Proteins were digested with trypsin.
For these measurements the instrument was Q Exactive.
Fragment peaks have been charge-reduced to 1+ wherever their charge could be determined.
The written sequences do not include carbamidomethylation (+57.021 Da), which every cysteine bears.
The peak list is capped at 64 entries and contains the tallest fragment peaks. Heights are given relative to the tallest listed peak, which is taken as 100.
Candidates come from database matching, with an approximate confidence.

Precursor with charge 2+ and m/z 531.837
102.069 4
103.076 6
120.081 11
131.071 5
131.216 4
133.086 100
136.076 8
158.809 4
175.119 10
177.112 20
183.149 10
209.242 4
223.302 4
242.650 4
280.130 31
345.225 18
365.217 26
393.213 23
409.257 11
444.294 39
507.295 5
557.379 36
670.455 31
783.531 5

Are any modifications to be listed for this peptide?
Yes. On the peptide: cyclisation to pyroglutamate on the N-terminus.

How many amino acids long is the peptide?
10 residues long.

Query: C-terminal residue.
Arginine, R.

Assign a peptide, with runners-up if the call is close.
[Gln->pyro-Glu]-QAPLLLVGLR (0.99)

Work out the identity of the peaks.
175.119 → y1
345.225 → y3
444.294 → y4
557.379 → y5
670.455 → y6
280.130 → b3
393.213 → b4
365.217 → a4

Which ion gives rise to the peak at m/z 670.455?
The identity of the m/z 670.455 peak is y6: the last 6 residues (LLVGLR), charge 1+.

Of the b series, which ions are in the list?
b3 and b4.

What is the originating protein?
Present in the outer mitochondrial membrane proteome 34 (Tb07.26A24.190, Q57XA5), residues 136 to 145.